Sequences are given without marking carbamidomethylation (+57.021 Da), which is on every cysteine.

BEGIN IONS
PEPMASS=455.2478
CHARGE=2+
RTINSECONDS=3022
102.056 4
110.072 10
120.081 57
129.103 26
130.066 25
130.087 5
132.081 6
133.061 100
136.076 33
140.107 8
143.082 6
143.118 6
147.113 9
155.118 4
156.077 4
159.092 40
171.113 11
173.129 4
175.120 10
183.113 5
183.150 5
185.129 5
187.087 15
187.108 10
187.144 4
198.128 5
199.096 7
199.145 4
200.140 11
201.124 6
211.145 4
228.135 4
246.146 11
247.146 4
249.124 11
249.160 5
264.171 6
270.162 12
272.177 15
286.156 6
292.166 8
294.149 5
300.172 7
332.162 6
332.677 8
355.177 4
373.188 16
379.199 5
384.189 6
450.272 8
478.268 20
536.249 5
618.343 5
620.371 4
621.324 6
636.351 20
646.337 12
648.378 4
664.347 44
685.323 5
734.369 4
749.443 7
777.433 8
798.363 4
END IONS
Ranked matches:
- TFTKWIN (90%)
Modified residues: none | Molecular formula: C44H64N10O11 | Theoretical neutral mass: 908.4756 Da | Precursor mass error: +6.0 ppm | Bond coverage: 4 of 6 | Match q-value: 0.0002 | Observed mass: 908.481 Da
Fragment ions: 133.061 y1 | 120.081 imm F | 664.347 b5 | 159.092 imm W | 478.268 b4 | 636.351 a5 | 272.177 int(WI-CO) | 646.337 b5-H2O | 246.146 y2 | 249.124 b2 | 332.677 b5++ | 777.433 b6 | 450.272 a4 | 300.172 int(WI) | 332.162 b3-H2O | 228.135 y2-H2O

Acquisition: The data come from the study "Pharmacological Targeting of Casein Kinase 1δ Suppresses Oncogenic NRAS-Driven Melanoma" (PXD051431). The sample analysed here came from Homo sapiens. Sample details: strain: SK-MEL-103; material: cells; treatment: bait: FLAG-S-NRAS Q61R; extract: tandem affinity purification (anti-FLAG then S-protein). Proteins were digested with trypsin. Instrument: Q Exactive (fragmentation by HCD).